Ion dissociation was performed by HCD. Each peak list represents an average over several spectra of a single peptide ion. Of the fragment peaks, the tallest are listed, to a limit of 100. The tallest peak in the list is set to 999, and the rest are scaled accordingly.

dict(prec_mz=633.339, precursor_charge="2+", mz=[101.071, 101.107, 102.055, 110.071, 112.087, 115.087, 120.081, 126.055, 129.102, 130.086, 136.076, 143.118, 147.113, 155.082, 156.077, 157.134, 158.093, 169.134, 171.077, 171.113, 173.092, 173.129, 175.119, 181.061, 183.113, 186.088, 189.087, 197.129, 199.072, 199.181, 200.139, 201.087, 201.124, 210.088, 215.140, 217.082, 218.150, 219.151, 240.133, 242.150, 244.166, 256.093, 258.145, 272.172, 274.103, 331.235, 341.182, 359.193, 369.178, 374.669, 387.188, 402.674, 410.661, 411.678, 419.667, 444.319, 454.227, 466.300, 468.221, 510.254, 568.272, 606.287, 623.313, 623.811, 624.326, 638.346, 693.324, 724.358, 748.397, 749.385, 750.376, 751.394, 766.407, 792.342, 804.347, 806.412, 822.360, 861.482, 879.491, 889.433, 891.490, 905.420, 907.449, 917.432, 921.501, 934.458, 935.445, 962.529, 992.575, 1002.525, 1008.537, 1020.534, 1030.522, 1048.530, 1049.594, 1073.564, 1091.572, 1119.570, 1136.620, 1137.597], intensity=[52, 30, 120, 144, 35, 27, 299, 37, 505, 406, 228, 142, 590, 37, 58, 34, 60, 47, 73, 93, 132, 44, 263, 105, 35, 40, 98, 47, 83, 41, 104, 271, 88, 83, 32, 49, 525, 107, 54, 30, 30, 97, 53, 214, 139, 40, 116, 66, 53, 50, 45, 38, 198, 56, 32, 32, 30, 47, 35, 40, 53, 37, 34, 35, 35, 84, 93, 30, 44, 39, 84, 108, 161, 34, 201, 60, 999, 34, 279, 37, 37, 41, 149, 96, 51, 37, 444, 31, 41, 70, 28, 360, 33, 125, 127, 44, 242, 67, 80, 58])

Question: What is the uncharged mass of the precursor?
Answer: It comes to 1264.663 Da, via (m/z − 1.00728) × 2.

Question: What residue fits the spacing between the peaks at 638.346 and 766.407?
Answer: It works out to 128.061, which fits glutamine (Q) (residue mass 128.059).

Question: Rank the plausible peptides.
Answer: ESGIIQGDLIAK with a sodium ion in place of a proton (+21.982 Da) (unlocalised) (99%)

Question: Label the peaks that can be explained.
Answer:
- 101.071: imm(Q)
- 101.107: imm(K)
- 102.055: a1
- 129.102: y1-H2O
- 130.086: y1-NH3
- 143.118: int. GI-CO
- 147.113: y1
- 158.093: int. QG-CO
- 171.113: int. GI
- 186.088: int. QG
- 189.087: a2
- 199.072: b2-H2O
- 200.139: y2-H2O
- 201.124: y2-NH3
- 217.082: b2
- 218.150: y2
- 219.151: y2 M+1
- 240.133: int. SGI-H2O
- 242.150: int. IQ
- 256.093: b3-H2O
- 258.145: int. SGI
- 274.103: b3
- 331.235: y3
- 359.193: a4
- 369.178: b4-H2O
- 387.188: b4
- 444.319: y4
- 638.346: y6
- 748.397: y7-H2O
- 749.385: y7-NH3
- 766.407: y7
- 804.347: b8-H2O
- 822.360: b8
- 861.482: y8-H2O
- 879.491: y8
- 907.449: a9
- 917.432: b9-H2O
- 935.445: b9
- 992.575: y9
- 1020.534: a10
- 1030.522: b10-H2O
- 1048.530: b10
- 1049.594: y10
- 1091.572: a11
- 1119.570: b11
- 1136.620: y11

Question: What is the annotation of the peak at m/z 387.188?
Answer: What appears at m/z 387.188 is b4, namely the first 4 residues (ESGI), charge 1+.

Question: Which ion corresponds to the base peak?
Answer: Peak at m/z 822.360, assigned b8: the first 8 residues (ESGIIQGD), charge 1+.